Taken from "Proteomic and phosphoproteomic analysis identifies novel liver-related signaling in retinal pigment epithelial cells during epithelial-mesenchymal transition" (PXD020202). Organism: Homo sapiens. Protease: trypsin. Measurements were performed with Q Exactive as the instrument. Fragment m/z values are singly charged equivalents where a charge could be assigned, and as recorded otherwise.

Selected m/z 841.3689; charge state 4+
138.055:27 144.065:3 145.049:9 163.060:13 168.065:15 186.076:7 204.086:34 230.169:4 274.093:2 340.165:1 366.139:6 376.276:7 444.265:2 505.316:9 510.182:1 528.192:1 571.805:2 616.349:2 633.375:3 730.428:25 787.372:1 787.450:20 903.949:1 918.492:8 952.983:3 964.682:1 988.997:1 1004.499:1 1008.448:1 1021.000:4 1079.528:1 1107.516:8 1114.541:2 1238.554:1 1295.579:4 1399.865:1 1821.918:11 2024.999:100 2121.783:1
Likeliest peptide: (+229.16)-DVN(+1540.53)C(+57.02)SVMGPQEK(+229.16)
Confidence: fairly confident
Mods: a TMT 6/10/11-plex tag on the N-terminus, an N-glycan of composition HexNAc2Hex7 on N3, carbamidomethylation on C4 and a TMT 6/10/11-plex tag on K12
Formula: C128[13C]8H226N20[15N]2O70S2
Monoisotopic mass: 3361.4452 Da
Mass error: +0.4 ppm
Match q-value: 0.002
From protein: Dipeptidyl peptidase 1 (CTSC, P53634)
Protein's organism: Homo sapiens
Observed mass: 3361.446 Da
Residues the ladder does not order: D1-V2, N3-V6
Fragment matches:
Y1 2024.999
oxonium HexNAc 204.086
oxonium HexNAc fragment 138.055
y4 730.428
y5 787.450
oxonium HexNAc-2H2O 168.065
Y0 1821.918
y2 505.316
y6 918.492
oxonium HexNAc-H2O 186.076
y1 376.276
oxonium HexHexNAc 366.139
tag ion 230.169
y3 633.375
oxonium HexNAc fragment 144.065
y3-NH3 616.349
b2 444.265
Y2++ 1114.541
oxonium Hex2HexNAc 528.192